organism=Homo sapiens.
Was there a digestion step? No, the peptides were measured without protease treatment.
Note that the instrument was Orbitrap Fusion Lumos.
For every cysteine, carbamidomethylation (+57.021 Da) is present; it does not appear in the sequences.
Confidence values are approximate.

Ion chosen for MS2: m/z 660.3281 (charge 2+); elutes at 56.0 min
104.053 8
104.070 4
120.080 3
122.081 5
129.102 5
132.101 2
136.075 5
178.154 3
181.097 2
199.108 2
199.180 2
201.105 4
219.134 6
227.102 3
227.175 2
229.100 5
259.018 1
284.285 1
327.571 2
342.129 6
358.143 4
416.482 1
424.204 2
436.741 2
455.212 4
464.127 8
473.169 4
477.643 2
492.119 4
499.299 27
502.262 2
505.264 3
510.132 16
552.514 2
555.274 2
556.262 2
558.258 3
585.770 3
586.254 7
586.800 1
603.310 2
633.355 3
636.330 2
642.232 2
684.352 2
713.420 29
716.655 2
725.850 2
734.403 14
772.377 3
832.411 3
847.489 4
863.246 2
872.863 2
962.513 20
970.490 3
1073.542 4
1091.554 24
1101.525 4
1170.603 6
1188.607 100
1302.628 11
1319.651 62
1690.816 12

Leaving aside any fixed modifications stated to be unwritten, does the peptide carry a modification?
Modifications to report: none.

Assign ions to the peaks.
y1 +L at 132.101 | y2 +S at 219.134 | y5 +GTQ at 505.264 | y6 +K at 633.355 | y7 +T at 734.403 | y8 +I at 847.489 | y9 +D at 962.513 | y10 +E at 1091.554 | y11 +P at 1188.607 | b2 +MP at 229.100 | b3 +E at 358.143 | b4 +D at 473.169 | b5 +I at 586.254 | b10 at 1101.525 | y10-H2O at 1073.542 | y11-H2O at 1170.603 | b11-H2O^2+ at 585.770 | a2 at 201.105 | a5 at 558.258 | parent at 1319.651 | internal PE-CO at 199.108 | internal PE at 227.102 | internal PED at 342.129 | internal PEDI at 455.212 | internal PEDIT at 556.262 | internal PEDITK at 684.352 | immonium M at 104.053

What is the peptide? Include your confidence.
MPEDITKGTQSL 0.99